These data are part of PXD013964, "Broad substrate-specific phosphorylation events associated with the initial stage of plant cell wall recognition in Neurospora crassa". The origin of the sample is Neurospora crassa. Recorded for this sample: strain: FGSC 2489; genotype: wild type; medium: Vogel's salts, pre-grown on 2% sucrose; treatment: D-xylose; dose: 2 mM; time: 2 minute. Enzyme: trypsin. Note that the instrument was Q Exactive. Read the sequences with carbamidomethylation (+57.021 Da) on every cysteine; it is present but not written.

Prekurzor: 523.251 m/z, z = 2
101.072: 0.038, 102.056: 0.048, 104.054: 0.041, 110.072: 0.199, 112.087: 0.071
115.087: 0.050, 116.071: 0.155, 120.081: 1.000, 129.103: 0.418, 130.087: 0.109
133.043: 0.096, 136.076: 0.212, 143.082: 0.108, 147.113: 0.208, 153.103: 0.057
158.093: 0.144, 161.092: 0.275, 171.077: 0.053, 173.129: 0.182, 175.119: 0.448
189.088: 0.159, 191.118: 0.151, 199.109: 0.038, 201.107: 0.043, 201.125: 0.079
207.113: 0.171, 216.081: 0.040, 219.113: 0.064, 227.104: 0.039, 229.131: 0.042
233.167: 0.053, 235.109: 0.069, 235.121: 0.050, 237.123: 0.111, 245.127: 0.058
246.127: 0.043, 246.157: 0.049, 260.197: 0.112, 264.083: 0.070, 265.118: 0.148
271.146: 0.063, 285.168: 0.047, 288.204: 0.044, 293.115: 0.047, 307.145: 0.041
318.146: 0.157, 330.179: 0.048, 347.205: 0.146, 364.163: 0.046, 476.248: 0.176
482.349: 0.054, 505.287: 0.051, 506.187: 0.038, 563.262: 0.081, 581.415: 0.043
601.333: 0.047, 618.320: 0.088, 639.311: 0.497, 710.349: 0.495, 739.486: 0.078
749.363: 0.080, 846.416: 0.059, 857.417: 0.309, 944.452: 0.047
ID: TSFAYETAR
Assignment confidence: 0.99
Also possible: -
Modifications: none
Molecular formula: C46H68N12O16
Calculated monoisotopic mass: 1044.4876 Da
Matched intensity: 61%
Annotation:
120.081 → F immonium
639.311 → y5
710.349 → y6
175.119 → y1
857.417 → y7
161.092 → a2
136.076 → Y immonium
476.248 → y4
207.113 → int(SF-28)
189.088 → b2
318.146 → b3-18
191.118 → int(FA-28)
265.118 → int(YE-28)
347.205 → y3
158.093 → y1-17
112.087 → R-17 immonium
235.109 → int(SF)
219.113 → int(FA)
171.077 → b2-18
246.157 → y2
330.179 → y3-17
102.056 → E immonium
293.115 → int(YE)
944.452 → y8
229.131 → y2-17